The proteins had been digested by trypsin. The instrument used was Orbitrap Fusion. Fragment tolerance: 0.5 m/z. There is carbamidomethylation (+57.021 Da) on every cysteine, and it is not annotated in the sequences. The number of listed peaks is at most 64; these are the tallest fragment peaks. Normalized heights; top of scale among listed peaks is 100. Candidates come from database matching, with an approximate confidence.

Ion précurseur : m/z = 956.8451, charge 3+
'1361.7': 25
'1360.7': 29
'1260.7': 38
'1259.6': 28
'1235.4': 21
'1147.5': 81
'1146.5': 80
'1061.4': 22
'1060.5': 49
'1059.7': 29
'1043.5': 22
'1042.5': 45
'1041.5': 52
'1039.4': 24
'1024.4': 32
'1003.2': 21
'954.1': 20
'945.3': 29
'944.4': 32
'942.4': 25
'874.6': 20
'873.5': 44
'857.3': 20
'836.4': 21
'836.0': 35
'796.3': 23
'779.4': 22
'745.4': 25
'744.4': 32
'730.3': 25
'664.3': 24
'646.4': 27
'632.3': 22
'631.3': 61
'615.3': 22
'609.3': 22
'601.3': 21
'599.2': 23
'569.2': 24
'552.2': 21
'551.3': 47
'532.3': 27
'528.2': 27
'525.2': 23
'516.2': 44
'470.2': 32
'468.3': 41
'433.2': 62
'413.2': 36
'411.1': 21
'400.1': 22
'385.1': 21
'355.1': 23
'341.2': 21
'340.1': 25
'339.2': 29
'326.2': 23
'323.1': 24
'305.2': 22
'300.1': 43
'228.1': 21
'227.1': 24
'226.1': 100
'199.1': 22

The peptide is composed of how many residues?
It contains 28 residues.

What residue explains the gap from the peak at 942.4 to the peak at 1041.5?
Gap 99.1: valine (V), residue mass 99.1.

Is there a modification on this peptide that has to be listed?
No, nothing to report.

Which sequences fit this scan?
  ALDIGSTGVQVPQIETISDAEIVVQSAK 0.99

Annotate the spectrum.
m/z 300.1: b3
m/z 305.2: y3
m/z 385.1: a4
m/z 413.2: b4
m/z 433.2: y4
m/z 470.2: b5
m/z 532.3: y5
m/z 631.3: y6
m/z 632.3: y6 isotope
m/z 744.4: y7
m/z 796.3: b9-H2O or b16-H2O^2
m/z 873.5: y8
m/z 874.6: y8 isotope
m/z 942.4: b10
m/z 944.4: y9
m/z 954.1: b19-H2O^2
m/z 1024.4: b11-NH3
m/z 1041.5: b11
m/z 1146.5: y11
m/z 1259.6: y12
m/z 1360.7: y13